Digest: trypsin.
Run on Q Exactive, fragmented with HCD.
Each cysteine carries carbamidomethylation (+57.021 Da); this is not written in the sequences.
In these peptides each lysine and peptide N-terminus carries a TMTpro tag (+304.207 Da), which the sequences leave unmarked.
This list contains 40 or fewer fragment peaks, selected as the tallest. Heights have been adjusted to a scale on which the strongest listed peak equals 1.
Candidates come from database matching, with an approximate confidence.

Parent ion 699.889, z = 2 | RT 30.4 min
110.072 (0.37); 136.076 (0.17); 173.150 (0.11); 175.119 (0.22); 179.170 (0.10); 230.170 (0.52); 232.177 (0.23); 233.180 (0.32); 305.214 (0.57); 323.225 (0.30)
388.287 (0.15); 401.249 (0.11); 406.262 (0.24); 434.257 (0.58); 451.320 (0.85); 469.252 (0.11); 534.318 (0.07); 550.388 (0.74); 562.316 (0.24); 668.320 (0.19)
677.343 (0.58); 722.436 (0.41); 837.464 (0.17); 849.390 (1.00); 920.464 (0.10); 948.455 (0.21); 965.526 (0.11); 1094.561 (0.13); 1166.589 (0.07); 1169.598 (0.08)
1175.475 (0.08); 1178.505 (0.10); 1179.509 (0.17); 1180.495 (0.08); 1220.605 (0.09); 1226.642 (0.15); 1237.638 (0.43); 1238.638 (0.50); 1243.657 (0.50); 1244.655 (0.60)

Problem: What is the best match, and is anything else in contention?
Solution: EQN[Deamidated]GDVK - 98%

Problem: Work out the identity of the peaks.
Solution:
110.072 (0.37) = ?; 136.076 (0.17) = ?; 173.150 (0.11) = ?; 175.119 (0.22) = ?; 179.170 (0.10) = ?; 230.170 (0.52) = ?; 232.177 (0.23) = ?; 233.180 (0.32) = ?; 305.214 (0.57) = whole tag; 323.225 (0.30) = ?
388.287 (0.15) = ?; 401.249 (0.11) = ?; 406.262 (0.24) = a1; 434.257 (0.58) = b1; 451.320 (0.85) = y1; 469.252 (0.11) = ?; 534.318 (0.07) = a2; 550.388 (0.74) = y2; 562.316 (0.24) = b2; 668.320 (0.19) = ?
677.343 (0.58) = b3; 722.436 (0.41) = y4; 837.464 (0.17) = y5; 849.390 (1.00) = b5; 920.464 (0.10) = a6; 948.455 (0.21) = b6; 965.526 (0.11) = y6; 1094.561 (0.13) = ?; 1166.589 (0.07) = ?; 1169.598 (0.08) = ?
1175.475 (0.08) = ?; 1178.505 (0.10) = ?; 1179.509 (0.17) = ?; 1180.495 (0.08) = ?; 1220.605 (0.09) = ?; 1226.642 (0.15) = ?; 1237.638 (0.43) = ?; 1238.638 (0.50) = ?; 1243.657 (0.50) = ?; 1244.655 (0.60) = ?

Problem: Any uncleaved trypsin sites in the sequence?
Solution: No site was missed.